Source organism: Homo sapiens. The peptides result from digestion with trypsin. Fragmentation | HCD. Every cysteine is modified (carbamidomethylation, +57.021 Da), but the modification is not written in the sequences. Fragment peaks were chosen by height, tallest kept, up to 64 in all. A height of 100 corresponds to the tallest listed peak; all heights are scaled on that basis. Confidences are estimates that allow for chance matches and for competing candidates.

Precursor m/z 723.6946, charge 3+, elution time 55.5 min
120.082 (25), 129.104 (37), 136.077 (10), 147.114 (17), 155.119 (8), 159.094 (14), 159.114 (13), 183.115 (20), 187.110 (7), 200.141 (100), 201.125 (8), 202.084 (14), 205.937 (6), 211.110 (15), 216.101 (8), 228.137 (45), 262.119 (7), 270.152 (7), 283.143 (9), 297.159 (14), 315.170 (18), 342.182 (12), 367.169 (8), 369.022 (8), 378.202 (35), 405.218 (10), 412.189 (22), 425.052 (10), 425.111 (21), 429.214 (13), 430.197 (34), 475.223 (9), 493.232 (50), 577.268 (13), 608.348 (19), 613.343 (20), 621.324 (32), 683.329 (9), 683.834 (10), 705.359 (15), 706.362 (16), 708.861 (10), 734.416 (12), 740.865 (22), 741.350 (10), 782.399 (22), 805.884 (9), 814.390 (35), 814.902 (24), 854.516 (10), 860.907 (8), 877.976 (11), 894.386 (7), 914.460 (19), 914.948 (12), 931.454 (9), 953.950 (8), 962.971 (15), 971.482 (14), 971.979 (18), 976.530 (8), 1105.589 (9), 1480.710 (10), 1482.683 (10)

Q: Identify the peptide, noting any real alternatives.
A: NLNSLFNNM(+15.99)EELIKDGSSK (prob. 99%)

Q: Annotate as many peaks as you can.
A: y1 = 147.114, y4 = 378.202, y5 = 493.232, y6 = 621.324, y7 = 734.416, y9 = 976.530, y10 = 1105.589, y12²⁺ = 683.834, y13 = 1480.710, y13²⁺ = 740.865, y14²⁺ = 814.390, y16²⁺ = 914.460, y17²⁺ = 971.482, b2 = 228.137, b3 = 342.182, b4 = 429.214, y1-H2O = 129.104, y5-H2O = 475.223, y13-CH4SO²⁺ = 708.861, y14-CH4SO²⁺ = 782.399, y14-NH3²⁺ = 805.884, y17-NH3²⁺ = 962.971, b2-NH3 = 211.110, b4-NH3 = 412.189, a2 = 200.141, SL-H2O internal = 183.115, SL internal = 201.125, NS internal = 202.084, FN internal = 262.119, LNS-H2O internal = 297.159, LNS internal = 315.170, imm. F = 120.082, y17²⁺ 13C = 971.979

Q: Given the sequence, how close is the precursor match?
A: Calc. m/z 723.6879, error +9.2 ppm.

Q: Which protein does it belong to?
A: Kinesin-like protein KIF11 (KIF11, P52732), residues 537 to 555.

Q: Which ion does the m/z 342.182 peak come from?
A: m/z 342.182, ion b3, the first 3 residues (NLN), charge 1+.